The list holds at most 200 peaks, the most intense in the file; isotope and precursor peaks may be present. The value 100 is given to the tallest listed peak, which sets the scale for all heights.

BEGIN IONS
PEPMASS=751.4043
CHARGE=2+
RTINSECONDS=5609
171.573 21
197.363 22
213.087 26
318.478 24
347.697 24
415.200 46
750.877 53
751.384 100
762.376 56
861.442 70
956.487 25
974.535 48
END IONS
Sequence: WDILLVSDEKQR
Reliability: fairly confident, 90%
Mods: none; Molecular formula: C67H108N18O21; Calculated monoisotopic mass: 1500.7936 Da; Share of listed intensity explained: 43%; Species: Mus musculus; Observed mass: 1500.794 Da; Residues the ladder does not order: W1-I3, S7-R12
Fragment ions:
| m/z | ion |
|---|---|
| 861.44 | y7 |
| 762.38 | y6 |
| 974.54 | y8 |
| 415.20 | b3 |

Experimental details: Species sampled: Mus musculus. Peptides were generated by digestion with trypsin. Setup: Orbitrap Exploris 480, HCD.